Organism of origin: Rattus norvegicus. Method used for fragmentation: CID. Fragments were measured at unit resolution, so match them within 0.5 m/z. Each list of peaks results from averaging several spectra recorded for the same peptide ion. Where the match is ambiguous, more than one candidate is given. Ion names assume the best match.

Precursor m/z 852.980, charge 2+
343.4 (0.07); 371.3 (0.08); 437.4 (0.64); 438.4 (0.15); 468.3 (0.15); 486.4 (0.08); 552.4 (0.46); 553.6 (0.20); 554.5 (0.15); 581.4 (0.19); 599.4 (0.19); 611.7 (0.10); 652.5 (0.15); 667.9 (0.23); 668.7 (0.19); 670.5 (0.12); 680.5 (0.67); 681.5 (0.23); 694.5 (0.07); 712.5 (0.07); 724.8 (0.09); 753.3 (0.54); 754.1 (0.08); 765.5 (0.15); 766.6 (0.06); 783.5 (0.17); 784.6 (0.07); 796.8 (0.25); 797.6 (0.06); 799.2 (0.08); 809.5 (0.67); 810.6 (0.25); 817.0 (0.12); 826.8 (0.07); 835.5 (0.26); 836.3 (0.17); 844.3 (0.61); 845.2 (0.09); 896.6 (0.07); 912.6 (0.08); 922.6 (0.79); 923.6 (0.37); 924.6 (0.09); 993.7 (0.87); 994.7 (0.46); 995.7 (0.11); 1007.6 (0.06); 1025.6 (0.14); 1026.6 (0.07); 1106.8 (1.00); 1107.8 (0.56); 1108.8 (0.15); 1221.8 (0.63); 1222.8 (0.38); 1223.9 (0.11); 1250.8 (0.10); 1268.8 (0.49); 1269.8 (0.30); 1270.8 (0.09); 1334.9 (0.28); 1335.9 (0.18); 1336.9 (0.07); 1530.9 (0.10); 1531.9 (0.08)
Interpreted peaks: {"437.4": "y3", "552.4": "y4", "680.5": "y5", "809.5": "y6", "922.6": "y7", "993.7": "y8", "1106.8": "y9", "1221.8": "y10", "611.7": "y10^2+", "1334.9": "y11", "667.9": "y11^2+", "724.8": "y12^2+", "753.3": "y13^2+", "796.8": "y14^2+", "371.3": "b4", "599.4": "b6", "712.5": "b7", "783.5": "b8", "896.6": "b9", "1025.6": "b10", "1268.8": "b12", "1530.9": "b14", "581.4": "b6-H2O", "694.5": "b7-H2O", "765.5": "b8-H2O", "1007.6": "b10-H2O", "1250.8": "b12-H2O", "343.4": "a4", "844.3": "prec-H2O^2+", "438.4": "y3 isotope", "553.6": "y4 isotope", "681.5": "y5 isotope", "766.6": "b8-H2O isotope", "784.6": "b8 isotope", "810.6": "y6 isotope", "923.6": "y7 isotope", "994.7": "y8 isotope", "1026.6": "b10 isotope", "1107.8": "y9 isotope", "1222.8": "y10 isotope", "1269.8": "b12 isotope", "1335.9": "y11 isotope", "1531.9": "b14 isotope"}
Putative peptide: LSGLLDLALEKDYVR
ID confidence: 99%
PTMs: none | Molecular formula: C77H129N19O24 | Calculated monoisotopic mass: 1703.9458 Da | Matched intensity: 84% | Order not shown by the fragments: Y13-V14